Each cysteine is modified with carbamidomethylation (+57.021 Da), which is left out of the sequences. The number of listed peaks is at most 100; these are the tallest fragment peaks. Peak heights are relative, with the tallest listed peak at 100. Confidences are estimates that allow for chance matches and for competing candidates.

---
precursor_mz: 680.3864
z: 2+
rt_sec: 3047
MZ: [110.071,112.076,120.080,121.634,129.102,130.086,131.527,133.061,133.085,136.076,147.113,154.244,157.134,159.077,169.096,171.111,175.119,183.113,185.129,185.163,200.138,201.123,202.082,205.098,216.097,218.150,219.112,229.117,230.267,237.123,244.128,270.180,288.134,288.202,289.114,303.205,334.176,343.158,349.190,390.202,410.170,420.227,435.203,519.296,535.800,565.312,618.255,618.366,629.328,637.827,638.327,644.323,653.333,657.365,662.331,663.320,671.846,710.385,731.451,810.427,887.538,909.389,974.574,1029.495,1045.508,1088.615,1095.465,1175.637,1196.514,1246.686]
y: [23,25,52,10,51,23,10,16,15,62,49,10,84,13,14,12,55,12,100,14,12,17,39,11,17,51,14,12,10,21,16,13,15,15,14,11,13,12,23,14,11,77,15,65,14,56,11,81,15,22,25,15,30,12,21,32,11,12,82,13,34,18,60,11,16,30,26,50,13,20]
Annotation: 129.102 is y1-H2O | 130.086 is y1-NH3 | 147.113 is y1 | 157.134 is a2 | 159.077 is int(AS) | 185.129 is b2 | 200.138 is y2-H2O | 201.123 is y2-NH3 | 202.082 is int(SN) | 218.150 is y2 | 244.128 is int(SK(+27.99)) | 270.180 is int(K(+27.99)I) | 289.114 is int(SNS) | 349.190 is y3 | 420.227 is y4 | 519.296 is y5 | 535.800 is y10-H2O 2+ | 618.366 is y6 | 629.328 is b6 | 731.451 is y7 | 887.538 is y8 | 974.574 is y9 | 1088.615 is y10 | 1175.637 is y11 | 1246.686 is y12
Shortlist:
- IASNSK(+27.99)IVVAMAK - 0.90
PTMs: formylation on K6
Chemical formula: C59H106N16O18S
Precursor error: -0.7 ppm
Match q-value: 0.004
Protein: Enoyl-CoA hydratase, mitochondrial (ECHS1, P30084)
Location: 229-241
Species: Homo sapiens
Residues whose order the peaks leave open: none

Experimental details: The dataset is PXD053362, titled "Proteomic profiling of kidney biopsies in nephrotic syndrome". Derived from Homo sapiens. Sample conditions: material: laser-microdissected kidney biopsy tissue (FFPE); clinical group: idiopathic nephrotic syndrome. Cleavage enzyme: trypsin. Mass spectrometer: Orbitrap Exploris 480. Fragmentation method: HCD.